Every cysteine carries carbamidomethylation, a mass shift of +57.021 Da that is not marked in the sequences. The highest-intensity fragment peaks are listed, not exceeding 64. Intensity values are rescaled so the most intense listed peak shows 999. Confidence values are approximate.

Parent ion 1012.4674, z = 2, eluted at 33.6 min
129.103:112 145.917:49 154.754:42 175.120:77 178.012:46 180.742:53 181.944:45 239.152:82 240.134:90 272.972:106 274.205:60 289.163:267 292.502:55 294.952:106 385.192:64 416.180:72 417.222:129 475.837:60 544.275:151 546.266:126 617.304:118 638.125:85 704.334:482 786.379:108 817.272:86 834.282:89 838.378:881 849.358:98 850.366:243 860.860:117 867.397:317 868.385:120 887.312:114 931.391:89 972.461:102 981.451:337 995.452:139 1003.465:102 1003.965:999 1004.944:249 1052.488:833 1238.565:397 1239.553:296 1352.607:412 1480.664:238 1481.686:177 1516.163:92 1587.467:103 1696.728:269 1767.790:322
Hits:
#1 KQASEQNWANYSAEQNR 0.99
Mods: none
Precursor mass error: +2.9 ppm
Matched intensity: 65%
Backbone bonds with an ion: 14 of 16
Source protein: Gap junction alpha-1 protein (GJA1, P17302)
Residues: 303-319
Taxon: Homo sapiens
Measured neutral mass: 2022.920 Da
Order taken from the database: K1-Q2, S4-E5
Matched peaks:
mz,ion
175.120,y1
239.152,b2-H2O
240.134,b2-NH3
289.163,y2
416.180,QASE internal
417.222,y3
544.275,b5
546.266,y4
617.304,y5
704.334,y6
786.379,b7
850.366,y7-NH3
867.397,y7
868.385,b15++
972.461,b8
981.451,y8
1003.465,precursor-H2O++
1003.965,precursor-NH3++
1052.488,y9
1238.565,y10
1352.607,y11
1480.664,y12
1696.728,y14
1767.790,y15

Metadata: The sample was obtained from Homo sapiens. The fragments were produced by HCD.